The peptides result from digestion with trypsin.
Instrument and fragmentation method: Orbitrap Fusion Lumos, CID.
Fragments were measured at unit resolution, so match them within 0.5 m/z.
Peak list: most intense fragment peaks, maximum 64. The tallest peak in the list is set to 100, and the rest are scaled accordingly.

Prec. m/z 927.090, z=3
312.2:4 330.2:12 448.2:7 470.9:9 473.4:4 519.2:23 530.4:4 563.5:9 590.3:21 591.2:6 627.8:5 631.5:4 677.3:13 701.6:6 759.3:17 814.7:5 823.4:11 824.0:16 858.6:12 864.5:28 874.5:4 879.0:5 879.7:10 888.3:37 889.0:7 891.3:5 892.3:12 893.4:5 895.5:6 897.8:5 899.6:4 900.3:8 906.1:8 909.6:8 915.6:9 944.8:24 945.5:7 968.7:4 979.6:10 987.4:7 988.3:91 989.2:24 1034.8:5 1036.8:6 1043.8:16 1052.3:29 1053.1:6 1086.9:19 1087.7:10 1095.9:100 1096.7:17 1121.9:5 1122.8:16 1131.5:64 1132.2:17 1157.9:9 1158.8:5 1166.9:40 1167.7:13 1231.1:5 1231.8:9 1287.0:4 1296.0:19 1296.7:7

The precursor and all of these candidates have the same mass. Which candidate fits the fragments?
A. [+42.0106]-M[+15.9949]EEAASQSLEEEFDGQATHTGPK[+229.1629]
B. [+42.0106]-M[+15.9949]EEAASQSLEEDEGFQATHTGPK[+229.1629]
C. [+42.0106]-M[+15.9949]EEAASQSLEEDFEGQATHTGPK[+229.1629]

C ([+42.0106]-M[+15.9949]EEAASQSLEEDFEGQATHTGPK[+229.1629]).

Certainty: 0.99
Peak labels: b3 at 448.2, y7 2+ at 470.9, y2 at 473.4, b4 at 519.2, y3 at 530.4, y9 2+ at 563.5, b5 at 590.3, b5 isotope at 591.2, y4 at 631.5, b6 at 677.3, y11 2+ at 701.6, y12 2+ at 759.3, y13 2+ at 823.4, y22 3+ or a8 at 864.5, b8-H2O at 874.5, y14-H2O 2+ at 879.0, y14 2+ at 888.3, b8 at 892.3, b8 isotope at 893.4, y15 2+ at 944.8, b9-H2O at 987.4, y16 2+ at 988.3, y17 2+ at 1052.3, y18 2+ at 1095.9, y19 2+ at 1131.5, y20 2+ at 1166.9, y21 2+ at 1231.1, y22 2+ at 1296.0